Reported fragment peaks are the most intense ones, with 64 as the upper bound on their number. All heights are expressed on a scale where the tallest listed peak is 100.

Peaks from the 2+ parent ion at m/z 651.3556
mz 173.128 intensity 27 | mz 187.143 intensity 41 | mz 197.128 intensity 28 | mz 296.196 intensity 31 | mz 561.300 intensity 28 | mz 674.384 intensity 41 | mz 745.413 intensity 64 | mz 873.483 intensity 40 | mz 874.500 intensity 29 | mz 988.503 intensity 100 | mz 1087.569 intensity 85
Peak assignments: 561.300 is y5, 674.384 is y6, 745.413 is y7, 873.483 is y8, 988.503 is y9, 1087.569 is y10, 197.128 is b2-H2O, 296.196 is b3-H2O, 187.143 is a2
Shortlist:
* ITVDQALEASVR (99%)
PTMs: none
Matched intensity: 89%
Precursor neutral mass: 1300.697 Da

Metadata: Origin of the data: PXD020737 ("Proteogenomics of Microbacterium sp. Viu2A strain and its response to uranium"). Sample: Microbacterium sp. Recorded for this sample: strain: Viu2A. The digest was prepared with trypsin. Spectra from Q Exactive HF.